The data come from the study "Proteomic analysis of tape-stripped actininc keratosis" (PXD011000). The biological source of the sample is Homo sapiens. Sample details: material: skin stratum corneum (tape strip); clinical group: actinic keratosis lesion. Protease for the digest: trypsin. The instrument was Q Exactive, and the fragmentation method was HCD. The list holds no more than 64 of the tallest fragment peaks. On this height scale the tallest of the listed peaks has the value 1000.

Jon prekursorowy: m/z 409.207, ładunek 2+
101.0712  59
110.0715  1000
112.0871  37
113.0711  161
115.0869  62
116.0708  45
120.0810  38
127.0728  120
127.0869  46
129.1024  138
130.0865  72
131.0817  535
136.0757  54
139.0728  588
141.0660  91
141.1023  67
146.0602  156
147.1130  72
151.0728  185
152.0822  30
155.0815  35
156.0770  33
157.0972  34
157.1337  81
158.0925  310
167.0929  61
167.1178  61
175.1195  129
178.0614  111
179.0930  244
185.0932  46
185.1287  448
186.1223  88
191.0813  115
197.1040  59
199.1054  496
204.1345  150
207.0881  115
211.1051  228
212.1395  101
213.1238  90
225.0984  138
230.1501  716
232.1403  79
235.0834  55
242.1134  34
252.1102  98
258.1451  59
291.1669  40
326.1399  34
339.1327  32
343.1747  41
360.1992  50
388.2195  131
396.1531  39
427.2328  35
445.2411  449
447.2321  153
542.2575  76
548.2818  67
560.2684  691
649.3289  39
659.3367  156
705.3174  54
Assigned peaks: y1 = 147.11; y2 = 204.13; y3 = 291.17; y4 = 388.22; y5 = 445.24; y6 = 560.27; y7 = 659.34; b2 = 258.15; y1-H2O = 129.10; y1-NH3 = 130.09; y2-H2O = 186.12; y5-H2O = 427.23; y6-H2O = 542.26; a1 = 131.08; a2 = 230.15; GPS internal = 242.11
Top hit: [Carbamidomethyl]-TVDGPSGK 85%; or other 15%
Monoisotopic mass: 816.3977 Da
Matched intensity: 35%
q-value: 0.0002
Protein: Glyceraldehyde-3-phosphate dehydrogenase (GAPDH, P04406)
Position in protein: 187-194